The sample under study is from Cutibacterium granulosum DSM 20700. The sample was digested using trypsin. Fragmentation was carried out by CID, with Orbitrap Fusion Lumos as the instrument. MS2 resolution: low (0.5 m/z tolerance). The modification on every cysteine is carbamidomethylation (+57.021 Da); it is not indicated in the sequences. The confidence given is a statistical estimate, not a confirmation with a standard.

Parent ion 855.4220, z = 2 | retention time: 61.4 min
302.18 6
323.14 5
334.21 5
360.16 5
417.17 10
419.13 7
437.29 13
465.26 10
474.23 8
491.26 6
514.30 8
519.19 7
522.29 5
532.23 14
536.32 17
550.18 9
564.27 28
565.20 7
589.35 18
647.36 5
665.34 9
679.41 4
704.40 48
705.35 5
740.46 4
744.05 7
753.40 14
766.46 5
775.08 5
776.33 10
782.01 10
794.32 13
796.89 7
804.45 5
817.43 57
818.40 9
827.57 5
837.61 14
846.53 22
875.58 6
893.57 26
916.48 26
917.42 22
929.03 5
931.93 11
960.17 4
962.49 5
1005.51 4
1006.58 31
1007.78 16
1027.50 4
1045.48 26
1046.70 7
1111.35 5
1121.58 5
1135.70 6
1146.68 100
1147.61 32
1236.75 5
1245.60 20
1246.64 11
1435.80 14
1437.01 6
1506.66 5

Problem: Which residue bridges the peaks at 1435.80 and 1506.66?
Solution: The separation is 70.86, consistent with alanine (A) at residue mass 71.04.

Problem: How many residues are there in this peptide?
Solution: 16 residues in total.

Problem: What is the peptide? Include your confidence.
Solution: FGPYVTEVLDDAQAGK (99%)

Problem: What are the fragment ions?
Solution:
- 1146.68: y11
- 817.43: y8
- 704.40: y7
- 1147.61: y11 isotope
- 1006.58: b9
- 564.27: b5
- 893.57: b8
- 916.48: y9
- 1045.48: y10
- 846.53: parent-H2O²⁺
- 1245.60: y12
- 589.35: y6
- 536.32: a5
- 1007.78: b9 isotope
- 753.40: y14²⁺
- 1435.80: b13
- 437.29: a4
- 794.32: b7
- 1246.64: y12 isotope
- 776.33: b7-H2O
- 465.26: b4
- 782.01: y15²⁺
- 818.40: y8 isotope
- 665.34: b6
- 474.23: y5
- 565.20: b5 isotope
- 875.58: b8-H2O
- 302.18: b3
- 1121.58: b10
- 766.46: a7
- 1236.75: b11
- 705.35: y7 isotope
- 1506.66: b14
- 647.36: b6-H2O
- 1027.50: y10-H2O

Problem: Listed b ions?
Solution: b3, b4, b5, b6, b7, b8, b9, b10, b11, b13 and b14.

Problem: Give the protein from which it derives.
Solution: DNA topoisomerase 1 (topA, A0A9X5R1Q4), residues 701 to 716; it is shared, with other genes numbering 1.